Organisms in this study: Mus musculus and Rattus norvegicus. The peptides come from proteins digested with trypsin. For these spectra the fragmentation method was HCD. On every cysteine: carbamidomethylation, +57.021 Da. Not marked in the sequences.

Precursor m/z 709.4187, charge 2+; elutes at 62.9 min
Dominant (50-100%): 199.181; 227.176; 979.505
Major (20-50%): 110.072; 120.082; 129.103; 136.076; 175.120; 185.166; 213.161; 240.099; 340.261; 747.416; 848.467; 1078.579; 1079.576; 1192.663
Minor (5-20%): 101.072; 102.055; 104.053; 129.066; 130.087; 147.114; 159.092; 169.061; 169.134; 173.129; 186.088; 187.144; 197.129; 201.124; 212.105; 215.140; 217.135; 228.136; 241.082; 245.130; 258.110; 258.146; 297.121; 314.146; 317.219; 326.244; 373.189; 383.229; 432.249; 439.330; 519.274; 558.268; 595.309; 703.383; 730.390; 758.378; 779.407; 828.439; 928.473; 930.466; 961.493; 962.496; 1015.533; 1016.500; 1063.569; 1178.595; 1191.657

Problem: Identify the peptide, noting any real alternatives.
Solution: LIIVMTPNYVVR [secure, 99%]

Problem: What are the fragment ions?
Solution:
175.120 → y1
747.416 → y6
848.467 → y7
979.505 → y8
1078.579 → y9
1191.657 → y10
227.176 → b2
340.261 → b3
439.330 → b4
730.390 → y6-NH3
961.493 → y8-H2O
199.181 → a2
185.166 → int(IV-CO)
212.105 → int(PN)
213.161 → int(IV)
326.244 → int(IIV)
104.053 → M immonium
136.076 → Y immonium
962.496 → y8-H2O isotope
1079.576 → y9 isotope
1192.663 → y10 isotope

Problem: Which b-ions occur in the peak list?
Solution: b2, b3 and b4.

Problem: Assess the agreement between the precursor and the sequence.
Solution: The m/z calculates to 709.4154, so the error is +4.6 ppm.